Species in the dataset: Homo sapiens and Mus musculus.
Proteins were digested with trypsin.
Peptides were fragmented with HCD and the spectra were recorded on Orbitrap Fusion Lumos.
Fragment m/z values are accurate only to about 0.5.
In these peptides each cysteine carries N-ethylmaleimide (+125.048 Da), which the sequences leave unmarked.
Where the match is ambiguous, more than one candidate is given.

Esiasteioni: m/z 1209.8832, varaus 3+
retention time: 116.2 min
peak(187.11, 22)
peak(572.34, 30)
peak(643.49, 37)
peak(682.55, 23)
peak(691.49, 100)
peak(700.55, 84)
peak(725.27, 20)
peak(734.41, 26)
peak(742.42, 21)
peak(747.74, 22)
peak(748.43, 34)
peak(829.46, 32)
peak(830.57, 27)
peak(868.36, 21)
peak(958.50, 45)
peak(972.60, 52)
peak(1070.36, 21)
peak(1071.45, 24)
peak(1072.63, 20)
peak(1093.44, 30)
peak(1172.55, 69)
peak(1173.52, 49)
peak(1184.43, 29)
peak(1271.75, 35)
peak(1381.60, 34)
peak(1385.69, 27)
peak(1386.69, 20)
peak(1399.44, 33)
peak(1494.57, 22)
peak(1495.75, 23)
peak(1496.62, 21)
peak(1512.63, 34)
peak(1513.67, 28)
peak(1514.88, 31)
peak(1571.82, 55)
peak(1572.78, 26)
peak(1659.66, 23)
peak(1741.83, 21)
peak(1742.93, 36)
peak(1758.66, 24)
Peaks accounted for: no ion series assigned
Likeliest peptide: no confident match
Neutral mass: 3626.628 Da